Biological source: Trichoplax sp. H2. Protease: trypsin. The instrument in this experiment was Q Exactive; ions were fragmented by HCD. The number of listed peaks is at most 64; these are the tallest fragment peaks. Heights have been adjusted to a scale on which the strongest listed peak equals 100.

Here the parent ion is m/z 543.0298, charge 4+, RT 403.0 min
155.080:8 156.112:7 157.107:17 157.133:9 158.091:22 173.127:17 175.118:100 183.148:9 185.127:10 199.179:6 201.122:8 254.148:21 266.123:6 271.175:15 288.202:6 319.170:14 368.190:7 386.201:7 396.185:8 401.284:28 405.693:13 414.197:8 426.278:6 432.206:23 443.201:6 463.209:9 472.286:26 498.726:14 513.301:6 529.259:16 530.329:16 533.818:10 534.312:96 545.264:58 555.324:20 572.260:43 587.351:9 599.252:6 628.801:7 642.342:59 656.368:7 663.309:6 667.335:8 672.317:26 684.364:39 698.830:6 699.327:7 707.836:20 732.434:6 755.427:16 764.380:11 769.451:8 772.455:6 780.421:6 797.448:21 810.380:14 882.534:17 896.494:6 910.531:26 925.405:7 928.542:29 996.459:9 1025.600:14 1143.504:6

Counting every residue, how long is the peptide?
The peptide has 20 residues.

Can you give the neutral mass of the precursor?
2168.090 Da, the result of (m/z minus 1.00728) times 4.

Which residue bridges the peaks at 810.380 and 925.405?
The gap amounts to 115.025; the matching residue is aspartate (D) at residue mass 115.027.

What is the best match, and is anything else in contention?
KSTDPIIASLFADHQPEGSR
Assignment confidence: 99%

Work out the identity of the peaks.
157.107 → y1-18
157.133 → internal-IA-28
158.091 → y1-17
173.127 → internal-SL-28
175.118 → y1
185.127 → internal-IA
201.122 → internal-SL
266.123 → internal-HQ
319.170 → y3
405.693 → y7^2
414.197 → b4-18
432.206 → b4
463.209 → y8^2
498.726 → y9^2
529.259 → b5
545.264 → y5
572.260 → y10^2
628.801 → y11^2
642.342 → b6
663.309 → y12-18^2
672.317 → y12^2
698.830 → y13-18^2
699.327 → y13-17^2
707.836 → y13^2
755.427 → b7
764.380 → y14^2
810.380 → y7
925.405 → y8
1143.504 → y10

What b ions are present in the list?
b4, b5, b6 and b7.

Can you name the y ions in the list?
y1, y3, y5, y7, y8, y9, y10, y11, y12, y13 and y14.